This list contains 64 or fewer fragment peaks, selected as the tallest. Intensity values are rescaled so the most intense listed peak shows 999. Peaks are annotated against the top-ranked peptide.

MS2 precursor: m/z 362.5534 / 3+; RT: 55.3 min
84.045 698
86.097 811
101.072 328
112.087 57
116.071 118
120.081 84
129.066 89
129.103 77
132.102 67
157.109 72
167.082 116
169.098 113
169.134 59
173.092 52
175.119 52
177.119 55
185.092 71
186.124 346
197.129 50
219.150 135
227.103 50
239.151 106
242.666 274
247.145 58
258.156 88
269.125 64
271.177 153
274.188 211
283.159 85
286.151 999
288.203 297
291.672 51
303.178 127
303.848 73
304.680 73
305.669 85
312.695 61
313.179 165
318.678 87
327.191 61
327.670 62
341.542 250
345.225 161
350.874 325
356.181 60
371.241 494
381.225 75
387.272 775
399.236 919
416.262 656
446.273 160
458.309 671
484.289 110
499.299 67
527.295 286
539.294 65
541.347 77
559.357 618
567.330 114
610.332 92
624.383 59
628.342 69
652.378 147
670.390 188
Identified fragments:
132.102  y1
288.203  y2
387.272  y3
458.309  y4
559.357  y5
286.151  b2
399.236  b3
527.295  b4
628.342  b5
271.177  y2-NH3
541.347  y5-H2O
670.390  y6-NH3
269.125  b2-NH3
381.225  b3-H2O
610.332  b5-H2O
305.669  b5-H2O 2+
258.156  a2
371.241  a3
499.299  a4
173.092  int(TA)
84.045  immonium E-H2O
86.097  immonium L/I
101.072  immonium Q
112.087  immonium R-NH3
Best hit: REIQTAVRL (0.99)
Bond coverage: 7 of 8
Measured neutral mass: 1084.638 Da

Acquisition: Sample origin: Homo sapiens. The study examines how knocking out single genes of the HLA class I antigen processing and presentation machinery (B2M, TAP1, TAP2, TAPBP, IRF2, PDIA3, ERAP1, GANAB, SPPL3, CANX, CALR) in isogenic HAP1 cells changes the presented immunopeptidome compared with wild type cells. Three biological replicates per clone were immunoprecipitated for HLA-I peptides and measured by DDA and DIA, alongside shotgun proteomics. Experimental condition: strain: HAP1; material: cultured cells; extract: HLA class I immunopeptides (W6/32 immunoprecipitation). No digest: the peptides were measured without adding a protease. Fragmentation was carried out by HCD, with Q Exactive HF as the instrument.